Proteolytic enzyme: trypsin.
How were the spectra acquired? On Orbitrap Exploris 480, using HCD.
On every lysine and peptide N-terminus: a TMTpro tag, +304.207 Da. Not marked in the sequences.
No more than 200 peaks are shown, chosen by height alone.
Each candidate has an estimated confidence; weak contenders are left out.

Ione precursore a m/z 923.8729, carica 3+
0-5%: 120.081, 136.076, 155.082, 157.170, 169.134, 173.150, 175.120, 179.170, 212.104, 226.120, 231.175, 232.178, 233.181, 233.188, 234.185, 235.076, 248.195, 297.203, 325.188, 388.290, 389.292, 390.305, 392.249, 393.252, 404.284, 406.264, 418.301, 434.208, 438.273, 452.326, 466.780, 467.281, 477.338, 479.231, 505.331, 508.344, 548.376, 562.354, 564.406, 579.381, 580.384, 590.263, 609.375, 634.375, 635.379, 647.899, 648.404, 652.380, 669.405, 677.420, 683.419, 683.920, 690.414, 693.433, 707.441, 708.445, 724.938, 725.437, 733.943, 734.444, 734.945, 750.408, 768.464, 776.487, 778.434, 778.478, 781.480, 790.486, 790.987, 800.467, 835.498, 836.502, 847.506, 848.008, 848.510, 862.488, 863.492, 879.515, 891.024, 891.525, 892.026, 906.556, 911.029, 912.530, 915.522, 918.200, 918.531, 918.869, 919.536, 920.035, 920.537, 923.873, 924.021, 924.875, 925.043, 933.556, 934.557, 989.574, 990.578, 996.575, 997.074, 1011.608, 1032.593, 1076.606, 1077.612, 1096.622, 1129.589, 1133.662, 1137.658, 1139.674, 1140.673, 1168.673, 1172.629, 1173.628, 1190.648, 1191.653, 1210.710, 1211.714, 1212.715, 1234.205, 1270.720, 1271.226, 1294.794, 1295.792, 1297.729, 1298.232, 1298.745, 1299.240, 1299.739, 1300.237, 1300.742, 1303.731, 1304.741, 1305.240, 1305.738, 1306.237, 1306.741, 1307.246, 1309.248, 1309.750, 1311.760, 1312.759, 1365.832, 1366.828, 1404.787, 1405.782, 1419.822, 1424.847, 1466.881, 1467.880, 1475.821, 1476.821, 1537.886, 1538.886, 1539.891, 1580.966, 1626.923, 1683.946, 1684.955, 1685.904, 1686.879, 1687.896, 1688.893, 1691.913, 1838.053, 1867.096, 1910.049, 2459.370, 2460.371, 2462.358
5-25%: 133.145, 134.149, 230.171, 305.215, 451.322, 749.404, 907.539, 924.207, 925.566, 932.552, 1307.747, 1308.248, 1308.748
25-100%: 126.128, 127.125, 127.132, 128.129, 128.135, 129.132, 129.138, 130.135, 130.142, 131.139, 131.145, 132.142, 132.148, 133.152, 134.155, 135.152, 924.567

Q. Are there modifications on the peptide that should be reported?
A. No, none to report.

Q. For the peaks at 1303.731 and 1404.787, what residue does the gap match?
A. Taking the difference yields 101.056, in agreement with threonine (T), residue mass 101.048.

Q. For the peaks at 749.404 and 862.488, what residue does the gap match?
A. The separation is 113.084, consistent with leucine or isoleucine (L/I) at residue mass 113.084.

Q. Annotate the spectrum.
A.
451.32,y1 +K
579.38,y2 +Q
707.44,y3 +Q
778.48,y4 +A
835.50,y5 +G
932.55,y6 +P
466.78,y6++
989.57,y7 +G
1076.61,y8 +S
1190.65,y9 +N
1303.73,y10 +L
1404.79,y11 +T
1475.82,y12 +A
392.25,b1 +S
505.33,b2 +L
634.38,b3 +E
749.40,b4 +D
862.49,b5 +L
1294.79,b6 +K
647.90,b6++
1365.83,b7 +A
683.42,b7++
1466.88,b8 +T
733.94,b8++
790.49,b9++ +L
847.51,b10++ +N
891.02,b11++ +S
1838.05,b12 +G
996.58,b14++ +PG
562.35,y2-NH3
690.41,y3-NH3
915.52,y6-NH3
1173.63,y9-NH3
724.94,b8-H2O++
781.48,b9-H2O++
911.03,b12-NH3++
477.34,a2
918.20,precursor-NH3+++
923.87,precursor+++
155.08,int GP
212.10,int GPG
226.12,int PGA
305.22,whole tag
126.13,tag reporter
127.13,tag reporter
127.13,tag reporter
128.13,tag reporter
128.14,tag reporter
129.13,tag reporter
129.14,tag reporter
130.14,tag reporter
130.14,tag reporter
131.14,tag reporter
131.15,tag reporter
132.14,tag reporter
132.15,tag reporter
133.15,tag reporter
133.15,tag reporter
134.15,tag reporter
134.16,tag reporter
135.15,tag reporter
393.25,b1 isotope
452.33,y1 isotope
467.28,y6++ isotope
580.38,y2 isotope
635.38,b3 isotope
648.40,b6++ isotope
683.92,b7++ isotope
708.45,y3 isotope
725.44,b8-H2O++ isotope
734.44,b8++ isotope
734.95,b8++ 2nd isotope
750.41,b4 isotope
790.99,b9++ isotope
836.50,y5 isotope
848.01,b10++ isotope
848.51,b10++ 2nd isotope
863.49,b5 isotope
891.53,b11++ isotope
892.03,b11++ 2nd isotope
918.53,precursor-NH3+++ isotope
918.87,precursor-NH3+++ 2nd isotope
924.21,precursor+++ isotope
933.56,y6 isotope
934.56,y6 2nd isotope
990.58,y7 isotope
997.07,b14++ isotope
1077.61,y8 isotope
1191.65,y9 isotope
1295.79,b6 isotope
1366.83,b7 isotope
1405.78,y11 isotope
1467.88,b8 isotope
1476.82,y12 isotope

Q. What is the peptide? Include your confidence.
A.
* SLEDLKATLNSGPGAQQK | 99%

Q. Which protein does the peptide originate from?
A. CAP-Gly domain-containing linker protein 2 (Clip2, Q9Z0H8), residues 628 to 645; number of other genes with the same peptide: 1.